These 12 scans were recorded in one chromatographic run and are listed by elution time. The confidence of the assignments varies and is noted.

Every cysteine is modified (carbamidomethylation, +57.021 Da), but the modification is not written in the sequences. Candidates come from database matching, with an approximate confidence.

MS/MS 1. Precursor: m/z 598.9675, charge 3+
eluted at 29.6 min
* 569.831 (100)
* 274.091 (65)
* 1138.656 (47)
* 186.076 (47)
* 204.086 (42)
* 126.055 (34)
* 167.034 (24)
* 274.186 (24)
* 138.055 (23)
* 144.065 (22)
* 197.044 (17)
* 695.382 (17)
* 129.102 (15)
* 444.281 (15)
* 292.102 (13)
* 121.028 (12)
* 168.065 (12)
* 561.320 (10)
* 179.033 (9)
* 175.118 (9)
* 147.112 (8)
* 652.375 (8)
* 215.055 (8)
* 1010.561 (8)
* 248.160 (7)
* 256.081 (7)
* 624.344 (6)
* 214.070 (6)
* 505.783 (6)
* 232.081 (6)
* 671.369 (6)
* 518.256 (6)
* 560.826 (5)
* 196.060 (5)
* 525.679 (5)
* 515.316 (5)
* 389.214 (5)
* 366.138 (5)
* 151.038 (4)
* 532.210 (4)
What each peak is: y1 +K (147.112); y2 +T (248.160); y4 +PV (444.281); y5 +A (515.316); y6 +H (652.375); y10 (1010.561); y10^2+ (505.783); b6 (624.344); b7 +A (695.382); y1-H2O (129.102); HexNAc fragment oxonium (138.055); HexNAc fragment oxonium (144.065); HexNAc-2H2O oxonium (168.065); HexNAc-H2O oxonium (186.076); HexNAc oxonium (204.086); NeuAc-H2O oxonium (274.091); NeuAc oxonium (292.102); HexHexNAc oxonium (366.138); Y0^2+ (569.831); Y1^2+ (671.369); Y0 (1138.656)
Peptide matches:
1) KSTAVHAPVTK and O-linked sugar of composition HexNAc1Hex1NeuAc1 (+656.228 Da), position not fixed by the fragments: probable

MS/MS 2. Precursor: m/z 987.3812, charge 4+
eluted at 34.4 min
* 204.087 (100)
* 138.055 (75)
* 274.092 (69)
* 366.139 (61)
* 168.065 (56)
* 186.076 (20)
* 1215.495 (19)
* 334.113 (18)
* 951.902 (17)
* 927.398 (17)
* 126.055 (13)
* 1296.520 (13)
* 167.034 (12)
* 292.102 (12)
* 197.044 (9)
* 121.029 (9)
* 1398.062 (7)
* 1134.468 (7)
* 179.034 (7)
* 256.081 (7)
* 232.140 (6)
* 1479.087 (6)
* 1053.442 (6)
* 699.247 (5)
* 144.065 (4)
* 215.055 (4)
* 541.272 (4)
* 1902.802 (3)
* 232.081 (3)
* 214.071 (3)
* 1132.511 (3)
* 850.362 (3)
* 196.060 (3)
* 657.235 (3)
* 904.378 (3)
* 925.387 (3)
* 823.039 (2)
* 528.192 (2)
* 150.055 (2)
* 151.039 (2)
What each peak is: y2 +GR (232.140); y5 +PPD (541.272); y8 +PEC (927.398); y12-H2O (1296.520); HexNAc fragment oxonium (138.055); HexNAc fragment oxonium (144.065); HexNAc-2H2O oxonium (168.065); HexNAc-H2O oxonium (186.076); HexNAc oxonium (204.087); NeuAc-H2O oxonium (274.092); NeuAc oxonium (292.102); HexHexNAc oxonium (366.139); Hex2HexNAc oxonium (528.192); HexHexNAcNeuAc oxonium (657.235); Y0^2+ (850.362); Y1^2+ (951.902); Y2^2+ (1053.442); Y3^2+ (1134.468); Y4^2+ (1215.495); Y1 (1902.802)
Peptide matches:
1) KPCN(HexNAc5Hex4NeuAc2)ASDPECPPDGR picked at isotope +1: probable
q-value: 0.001
Stretches of unproven order: K1-D7, P8-C10, P11-D13, G14-R15

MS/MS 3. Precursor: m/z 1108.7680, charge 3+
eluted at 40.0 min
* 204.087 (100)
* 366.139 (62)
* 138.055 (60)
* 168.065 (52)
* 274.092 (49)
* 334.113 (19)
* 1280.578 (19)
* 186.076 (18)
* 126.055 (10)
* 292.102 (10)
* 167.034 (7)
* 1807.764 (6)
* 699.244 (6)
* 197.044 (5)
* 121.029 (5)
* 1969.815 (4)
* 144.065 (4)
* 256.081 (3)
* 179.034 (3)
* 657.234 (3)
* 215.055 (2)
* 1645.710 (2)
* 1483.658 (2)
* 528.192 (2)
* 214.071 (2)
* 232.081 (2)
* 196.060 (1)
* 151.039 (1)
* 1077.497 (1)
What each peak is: none
Peptide matches: none found

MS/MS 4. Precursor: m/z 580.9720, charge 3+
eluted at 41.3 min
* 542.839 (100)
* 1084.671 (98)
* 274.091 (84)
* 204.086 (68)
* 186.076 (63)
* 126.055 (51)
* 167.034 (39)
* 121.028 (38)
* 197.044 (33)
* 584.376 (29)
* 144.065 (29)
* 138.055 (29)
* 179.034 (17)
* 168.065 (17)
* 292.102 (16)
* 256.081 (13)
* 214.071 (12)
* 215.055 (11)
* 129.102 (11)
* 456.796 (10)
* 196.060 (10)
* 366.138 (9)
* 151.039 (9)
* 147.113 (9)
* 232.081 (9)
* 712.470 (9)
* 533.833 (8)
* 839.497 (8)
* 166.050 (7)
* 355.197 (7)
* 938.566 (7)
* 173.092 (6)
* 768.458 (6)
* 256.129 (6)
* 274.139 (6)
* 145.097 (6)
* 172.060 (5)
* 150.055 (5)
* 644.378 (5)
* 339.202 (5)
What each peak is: y1 +K (147.113); y6 (584.376); y7 +K (712.470); y9^2+ +TV (456.796); b2 +TA (173.092); b3 +T (274.139); b8 (768.458); b9 +A (839.497); b10 +V (938.566); y1-H2O (129.102); b3-H2O (256.129); b4-H2O (355.197); a2 (145.097); HexNAc fragment oxonium (138.055); HexNAc fragment oxonium (144.065); HexNAc-2H2O oxonium (168.065); HexNAc-H2O oxonium (186.076); HexNAc oxonium (204.086); NeuAc-H2O oxonium (274.091); NeuAc oxonium (292.102); HexHexNAc oxonium (366.138); Y0^2+ (542.839); Y1^2+ (644.378); Y0 (1084.671); int(PAVA) (339.202)
Peptide matches:
1) TATVKPAVAVK, carrying O-linked sugar of composition HexNAc1Hex1NeuAc1 (+656.228 Da) at an undetermined site: probable

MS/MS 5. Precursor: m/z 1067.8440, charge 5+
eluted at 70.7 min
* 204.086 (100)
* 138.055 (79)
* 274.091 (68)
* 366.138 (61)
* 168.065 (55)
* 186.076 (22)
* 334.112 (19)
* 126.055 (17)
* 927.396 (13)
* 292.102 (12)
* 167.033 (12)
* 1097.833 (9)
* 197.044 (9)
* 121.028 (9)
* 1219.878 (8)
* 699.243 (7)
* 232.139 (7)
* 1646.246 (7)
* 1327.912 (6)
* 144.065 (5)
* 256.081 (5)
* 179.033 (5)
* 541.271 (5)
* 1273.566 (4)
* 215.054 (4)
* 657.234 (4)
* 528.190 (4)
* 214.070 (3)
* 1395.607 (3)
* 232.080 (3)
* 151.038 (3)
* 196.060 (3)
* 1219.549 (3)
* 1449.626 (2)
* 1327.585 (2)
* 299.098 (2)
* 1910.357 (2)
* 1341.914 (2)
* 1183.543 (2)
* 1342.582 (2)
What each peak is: none
Peptide matches: no peptide assigned

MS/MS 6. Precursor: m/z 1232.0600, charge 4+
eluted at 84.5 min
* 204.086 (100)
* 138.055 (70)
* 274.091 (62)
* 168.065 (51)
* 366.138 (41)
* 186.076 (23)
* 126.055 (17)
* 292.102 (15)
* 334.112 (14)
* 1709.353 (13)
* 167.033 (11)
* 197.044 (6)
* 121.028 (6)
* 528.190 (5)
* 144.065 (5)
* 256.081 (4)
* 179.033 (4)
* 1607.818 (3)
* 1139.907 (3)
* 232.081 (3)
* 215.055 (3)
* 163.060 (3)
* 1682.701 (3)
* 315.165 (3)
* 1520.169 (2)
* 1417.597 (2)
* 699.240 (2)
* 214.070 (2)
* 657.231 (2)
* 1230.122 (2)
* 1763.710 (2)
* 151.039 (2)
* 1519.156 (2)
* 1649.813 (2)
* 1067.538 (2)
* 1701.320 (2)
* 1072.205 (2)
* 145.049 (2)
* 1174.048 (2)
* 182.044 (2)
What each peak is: none
Peptide matches: unassigned

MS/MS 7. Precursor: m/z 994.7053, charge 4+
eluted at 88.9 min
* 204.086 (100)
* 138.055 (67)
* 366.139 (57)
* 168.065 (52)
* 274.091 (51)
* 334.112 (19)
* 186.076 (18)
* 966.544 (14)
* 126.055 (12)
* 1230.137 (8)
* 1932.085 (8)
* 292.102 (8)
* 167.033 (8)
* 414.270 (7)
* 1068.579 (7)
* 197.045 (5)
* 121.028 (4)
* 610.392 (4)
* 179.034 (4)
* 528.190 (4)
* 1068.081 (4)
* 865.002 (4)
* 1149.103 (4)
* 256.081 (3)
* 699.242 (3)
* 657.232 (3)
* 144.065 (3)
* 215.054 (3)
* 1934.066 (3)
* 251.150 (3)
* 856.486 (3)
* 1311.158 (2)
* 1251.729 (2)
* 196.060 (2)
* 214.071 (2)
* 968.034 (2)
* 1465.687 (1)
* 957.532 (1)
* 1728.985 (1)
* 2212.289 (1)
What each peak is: y4 (414.270); y6 +PV (610.392); y12 (1251.729); b2 +LH (251.150); HexNAc fragment oxonium (138.055); HexNAc fragment oxonium (144.065); HexNAc-2H2O oxonium (168.065); HexNAc-H2O oxonium (186.076); HexNAc oxonium (204.086); NeuAc-H2O oxonium (274.091); NeuAc oxonium (292.102); HexHexNAc oxonium (366.139); Hex2HexNAc oxonium (528.190); HexHexNAcNeuAc oxonium (657.232); Y0^2+ (865.002); Y1^2+ (966.544); Y2^2+ (1068.081); Y3^2+ (1149.103); Y4^2+ (1230.137); Y5^2+ (1311.158); Y0 (1728.985); Y1 (1932.085); Y2^2+ M+1 (1068.579)
Peptide matches:
1) LHN(HexNAc5Hex4NeuAc2)LSAELLQPVPGLK picked at isotope +1: probable
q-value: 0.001
Stretches of unproven order: L1-H2, N3-L4, S5-Q10, P11-V12, P13-K16

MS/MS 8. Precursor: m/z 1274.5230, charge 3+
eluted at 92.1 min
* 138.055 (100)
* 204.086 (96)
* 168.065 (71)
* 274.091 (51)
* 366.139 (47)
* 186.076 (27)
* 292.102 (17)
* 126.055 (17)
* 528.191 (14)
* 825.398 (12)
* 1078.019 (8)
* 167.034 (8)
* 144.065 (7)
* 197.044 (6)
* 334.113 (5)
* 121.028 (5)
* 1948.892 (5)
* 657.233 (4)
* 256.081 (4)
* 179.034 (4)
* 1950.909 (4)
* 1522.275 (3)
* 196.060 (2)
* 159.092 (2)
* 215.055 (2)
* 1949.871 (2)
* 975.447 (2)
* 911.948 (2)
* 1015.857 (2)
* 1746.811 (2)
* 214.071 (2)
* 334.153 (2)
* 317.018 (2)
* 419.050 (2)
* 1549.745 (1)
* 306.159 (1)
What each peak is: none
Peptide matches: no reliable match

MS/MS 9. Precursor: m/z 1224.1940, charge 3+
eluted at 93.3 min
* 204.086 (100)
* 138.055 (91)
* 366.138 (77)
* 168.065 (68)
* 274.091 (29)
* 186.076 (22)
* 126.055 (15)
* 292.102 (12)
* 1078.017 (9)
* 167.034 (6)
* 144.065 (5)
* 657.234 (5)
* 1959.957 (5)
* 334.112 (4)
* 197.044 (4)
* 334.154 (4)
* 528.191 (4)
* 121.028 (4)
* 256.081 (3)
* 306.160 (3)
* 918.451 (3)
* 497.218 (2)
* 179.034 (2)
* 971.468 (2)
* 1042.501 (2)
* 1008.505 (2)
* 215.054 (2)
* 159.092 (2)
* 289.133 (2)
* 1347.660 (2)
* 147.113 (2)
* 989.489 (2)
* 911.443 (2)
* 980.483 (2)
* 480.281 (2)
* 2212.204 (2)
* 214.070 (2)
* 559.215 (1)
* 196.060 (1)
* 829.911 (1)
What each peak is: none
Peptide matches: unassigned

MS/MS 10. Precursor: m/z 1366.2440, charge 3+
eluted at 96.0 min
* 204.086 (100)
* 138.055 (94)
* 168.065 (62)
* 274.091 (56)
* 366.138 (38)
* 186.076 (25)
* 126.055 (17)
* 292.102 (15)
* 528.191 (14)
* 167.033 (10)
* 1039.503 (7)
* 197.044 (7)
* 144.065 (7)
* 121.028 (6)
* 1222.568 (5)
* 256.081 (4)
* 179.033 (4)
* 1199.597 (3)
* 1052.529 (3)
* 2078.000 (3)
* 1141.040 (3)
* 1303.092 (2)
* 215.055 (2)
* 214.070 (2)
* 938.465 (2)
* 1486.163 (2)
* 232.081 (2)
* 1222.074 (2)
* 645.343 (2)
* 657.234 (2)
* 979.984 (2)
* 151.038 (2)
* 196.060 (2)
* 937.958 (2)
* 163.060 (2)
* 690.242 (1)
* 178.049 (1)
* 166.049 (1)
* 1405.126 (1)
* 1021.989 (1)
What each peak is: y5 (645.343); y8 +PFY (1052.529); y9 +F (1199.597); y7-NH3 (938.465); HexNAc fragment oxonium (138.055); HexNAc fragment oxonium (144.065); HexNAc-2H2O oxonium (168.065); HexNAc-H2O oxonium (186.076); HexNAc oxonium (204.086); NeuAc-H2O oxonium (274.091); NeuAc oxonium (292.102); HexHexNAc oxonium (366.138); Hex2HexNAc oxonium (528.191); HexHexNAcNeuAc oxonium (657.234); Y0^2+ (937.958); Y1^2+ (1039.503); Y2^2+ (1141.040); Y3^2+ (1222.074); Y4^2+ (1303.092); Y1 (2078.000); Y3^2+ M+1 (1222.568)
Peptide matches:
1) VNLSFDFPFYGHYLR with an N-glycan of about 2222 Da, composition not settled: probable

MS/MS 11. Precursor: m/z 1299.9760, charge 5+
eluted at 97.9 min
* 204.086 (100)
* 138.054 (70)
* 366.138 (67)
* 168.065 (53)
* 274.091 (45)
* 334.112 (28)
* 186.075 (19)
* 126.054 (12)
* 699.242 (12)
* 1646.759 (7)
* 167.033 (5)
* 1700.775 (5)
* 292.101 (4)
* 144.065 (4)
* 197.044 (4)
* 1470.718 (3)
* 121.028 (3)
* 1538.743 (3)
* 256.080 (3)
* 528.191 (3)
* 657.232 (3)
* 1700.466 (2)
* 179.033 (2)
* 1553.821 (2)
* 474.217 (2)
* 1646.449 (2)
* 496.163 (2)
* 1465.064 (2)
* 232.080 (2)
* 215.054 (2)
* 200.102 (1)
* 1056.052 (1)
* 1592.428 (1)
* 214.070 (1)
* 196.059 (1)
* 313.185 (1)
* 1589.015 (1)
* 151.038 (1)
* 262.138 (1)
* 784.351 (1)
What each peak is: none
Peptide matches: unidentified

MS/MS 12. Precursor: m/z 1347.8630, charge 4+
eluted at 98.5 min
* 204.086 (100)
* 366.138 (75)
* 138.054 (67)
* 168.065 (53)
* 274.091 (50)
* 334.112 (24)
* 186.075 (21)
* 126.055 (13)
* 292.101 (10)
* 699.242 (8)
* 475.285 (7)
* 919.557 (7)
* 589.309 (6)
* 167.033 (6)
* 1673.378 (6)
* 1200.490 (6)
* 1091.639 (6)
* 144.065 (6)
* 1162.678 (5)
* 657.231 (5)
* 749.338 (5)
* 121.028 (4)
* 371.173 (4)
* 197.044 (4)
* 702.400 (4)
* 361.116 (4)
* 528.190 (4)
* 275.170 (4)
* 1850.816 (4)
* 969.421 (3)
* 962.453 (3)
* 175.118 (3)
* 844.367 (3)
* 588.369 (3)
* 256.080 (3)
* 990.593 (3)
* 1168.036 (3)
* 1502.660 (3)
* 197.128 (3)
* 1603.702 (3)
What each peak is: none
Peptide matches: not identified

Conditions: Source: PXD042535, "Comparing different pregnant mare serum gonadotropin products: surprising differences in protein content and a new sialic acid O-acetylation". The sample was taken from Equus caballus. Experimental condition: material: pregnant mare serum gonadotropin product; product: company D. The enzyme used for digestion was trypsin. Instrument for these spectra: Q Exactive.